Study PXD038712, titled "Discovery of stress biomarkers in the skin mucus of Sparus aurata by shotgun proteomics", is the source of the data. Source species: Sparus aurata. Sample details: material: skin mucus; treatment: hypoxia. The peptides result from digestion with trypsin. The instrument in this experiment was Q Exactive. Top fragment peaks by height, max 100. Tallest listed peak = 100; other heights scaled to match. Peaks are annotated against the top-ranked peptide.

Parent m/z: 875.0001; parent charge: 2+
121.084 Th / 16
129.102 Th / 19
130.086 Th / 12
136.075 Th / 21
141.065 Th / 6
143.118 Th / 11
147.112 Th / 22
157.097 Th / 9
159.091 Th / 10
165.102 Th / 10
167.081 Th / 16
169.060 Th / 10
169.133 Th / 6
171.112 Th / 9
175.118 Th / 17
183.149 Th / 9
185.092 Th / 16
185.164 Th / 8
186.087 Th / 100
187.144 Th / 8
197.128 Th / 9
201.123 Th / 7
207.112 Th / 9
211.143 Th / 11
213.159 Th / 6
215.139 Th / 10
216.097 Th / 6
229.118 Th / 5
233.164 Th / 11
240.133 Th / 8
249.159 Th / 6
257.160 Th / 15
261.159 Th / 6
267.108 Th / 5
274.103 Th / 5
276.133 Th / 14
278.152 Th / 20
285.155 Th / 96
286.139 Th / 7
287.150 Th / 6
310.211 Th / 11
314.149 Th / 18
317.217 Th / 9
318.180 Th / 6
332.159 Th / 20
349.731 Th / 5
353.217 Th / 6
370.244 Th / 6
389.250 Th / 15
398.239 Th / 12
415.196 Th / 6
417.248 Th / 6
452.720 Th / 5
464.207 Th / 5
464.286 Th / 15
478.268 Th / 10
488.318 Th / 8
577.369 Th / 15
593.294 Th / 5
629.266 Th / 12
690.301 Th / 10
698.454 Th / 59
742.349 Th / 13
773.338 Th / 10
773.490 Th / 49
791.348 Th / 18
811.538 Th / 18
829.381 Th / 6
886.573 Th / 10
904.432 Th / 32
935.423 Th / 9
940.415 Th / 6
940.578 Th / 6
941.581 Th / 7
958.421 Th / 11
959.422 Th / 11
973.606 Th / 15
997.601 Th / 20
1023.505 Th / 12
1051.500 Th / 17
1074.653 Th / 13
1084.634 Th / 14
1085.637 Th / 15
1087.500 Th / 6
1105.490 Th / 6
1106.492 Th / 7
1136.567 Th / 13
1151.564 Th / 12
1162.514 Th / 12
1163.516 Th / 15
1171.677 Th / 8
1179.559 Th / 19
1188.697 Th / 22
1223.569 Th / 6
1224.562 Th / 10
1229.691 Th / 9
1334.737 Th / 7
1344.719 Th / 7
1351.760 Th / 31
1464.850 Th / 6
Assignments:
147.112 → y1
317.217 → y3
464.286 → y4
577.369 → y5
773.490 → y7
886.573 → y8
973.606 → y9
1074.653 → y10
1188.697 → y11
1351.760 → y12
1464.850 → y13
186.087 → b2
285.155 → b3
398.239 → b4
129.102 → y1-H2O
130.086 → y1-NH3
1171.677 → y11-NH3
1334.737 → y12-NH3
169.060 → b2-NH3
257.160 → a3
370.244 → a4
310.211 → internal-LPV
318.180 → internal-LFG
417.248 → internal-VLFG
136.075 → imm Y
Matches: {"ANVIYNTSLPVLFGIK": 0.99}
Calculated monoisotopic mass: 1747.9873 Da
Precursor error: -0.9 ppm
Bonds covered: 12 of 15
From protein: Sulfide:quinone oxidoreductase, mitochondrial (SQOR, A0A671WFM4)
Species: Sparus aurata
Precursor neutral mass: 1747.986 Da
Order not shown by the fragments: A1-N2, P10-V11, G14-I15
Likely co-fragmented peptide: AAFSHDLSEFGLDGSSGELPLVTIR/3 at m/z 873.44, with y1 175.118, y3 389.250, y4 488.318, b6 629.266, y6 698.454, b7 742.349, y7 811.538, b8 829.381, y8 940.578, b9 958.421, y9 997.601, y10 1084.634, b10 1105.490, b11 1162.514